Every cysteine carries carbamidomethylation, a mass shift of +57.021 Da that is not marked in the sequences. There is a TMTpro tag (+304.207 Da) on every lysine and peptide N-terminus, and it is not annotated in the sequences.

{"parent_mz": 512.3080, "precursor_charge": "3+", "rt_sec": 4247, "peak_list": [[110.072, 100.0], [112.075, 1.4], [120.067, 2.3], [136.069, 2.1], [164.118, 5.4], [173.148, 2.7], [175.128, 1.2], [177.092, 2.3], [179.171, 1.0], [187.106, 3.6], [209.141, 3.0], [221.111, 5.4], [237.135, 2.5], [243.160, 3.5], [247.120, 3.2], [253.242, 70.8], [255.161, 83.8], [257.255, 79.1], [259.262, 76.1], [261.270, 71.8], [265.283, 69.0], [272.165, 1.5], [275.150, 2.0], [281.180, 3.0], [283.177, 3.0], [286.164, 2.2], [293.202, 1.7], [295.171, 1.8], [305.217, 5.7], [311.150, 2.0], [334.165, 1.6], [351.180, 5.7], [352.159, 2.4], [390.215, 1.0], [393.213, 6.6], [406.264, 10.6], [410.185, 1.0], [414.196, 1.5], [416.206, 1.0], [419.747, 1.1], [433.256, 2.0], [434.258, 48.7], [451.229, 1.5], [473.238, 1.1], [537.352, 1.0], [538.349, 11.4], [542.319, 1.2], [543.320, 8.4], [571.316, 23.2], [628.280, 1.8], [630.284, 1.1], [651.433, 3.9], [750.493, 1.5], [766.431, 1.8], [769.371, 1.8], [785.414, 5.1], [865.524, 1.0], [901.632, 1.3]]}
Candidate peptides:
* EHVDVISK	0.99
Modifications: only the fixed ones; Formula: C56[13C]14H117N13[15N]4O20; Calculated mass: 1533.9012 Da; Bond coverage: 6 of 7; Observed mass: 1533.902 Da
Labelled peaks:
- y2, 538.35
- y3, 651.43
- y4, 750.49
- y5, 865.52
- b1, 434.26
- b2, 571.32
- b2++, 286.16
- b4, 785.41
- b4++, 393.21
- y7-H2O++, 542.32
- a1, 406.26
- a2, 543.32
- int(HVD), 352.16
- int(HVDV), 451.23
- immonium H, 110.07
- intact tag, 305.22

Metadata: Sampled organism(s): Cricetulus griseus. Recorded for this sample: run type: fraction series; strain: CHO-K1 GS; material: cells; extract: tryptic peptides, high pH reversed-phase fraction; fraction: fraction 2. Digestion: trypsin. The instrument in this experiment was timsTOF Pro.